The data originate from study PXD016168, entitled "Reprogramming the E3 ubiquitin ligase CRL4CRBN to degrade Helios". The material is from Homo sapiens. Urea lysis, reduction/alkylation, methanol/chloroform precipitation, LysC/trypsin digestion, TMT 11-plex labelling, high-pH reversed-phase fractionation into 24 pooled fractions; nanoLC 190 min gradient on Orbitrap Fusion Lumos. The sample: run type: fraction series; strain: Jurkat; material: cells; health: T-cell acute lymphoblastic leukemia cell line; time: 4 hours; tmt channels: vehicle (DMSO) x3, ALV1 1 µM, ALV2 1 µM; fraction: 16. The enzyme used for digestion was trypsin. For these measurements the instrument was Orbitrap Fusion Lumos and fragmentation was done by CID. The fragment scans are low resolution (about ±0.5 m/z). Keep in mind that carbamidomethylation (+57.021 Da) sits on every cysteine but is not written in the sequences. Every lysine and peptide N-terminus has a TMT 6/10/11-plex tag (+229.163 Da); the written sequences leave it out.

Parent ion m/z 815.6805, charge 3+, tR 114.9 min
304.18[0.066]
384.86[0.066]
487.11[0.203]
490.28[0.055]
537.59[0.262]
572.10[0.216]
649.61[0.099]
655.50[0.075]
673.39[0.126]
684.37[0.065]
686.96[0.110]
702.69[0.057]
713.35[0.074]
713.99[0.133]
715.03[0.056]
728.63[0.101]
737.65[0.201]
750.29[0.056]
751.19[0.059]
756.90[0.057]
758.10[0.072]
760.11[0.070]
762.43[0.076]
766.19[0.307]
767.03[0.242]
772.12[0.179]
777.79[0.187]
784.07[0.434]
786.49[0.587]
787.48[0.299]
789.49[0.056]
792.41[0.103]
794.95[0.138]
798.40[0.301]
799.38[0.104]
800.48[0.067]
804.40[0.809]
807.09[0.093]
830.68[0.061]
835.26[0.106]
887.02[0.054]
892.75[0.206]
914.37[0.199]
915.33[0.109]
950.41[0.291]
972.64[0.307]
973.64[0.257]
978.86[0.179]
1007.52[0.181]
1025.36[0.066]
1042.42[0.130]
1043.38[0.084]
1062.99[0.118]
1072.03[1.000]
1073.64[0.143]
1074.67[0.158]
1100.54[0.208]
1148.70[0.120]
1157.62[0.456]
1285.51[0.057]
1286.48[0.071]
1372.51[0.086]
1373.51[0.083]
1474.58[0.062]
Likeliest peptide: unassigned
Neutral mass: 2444.020 Da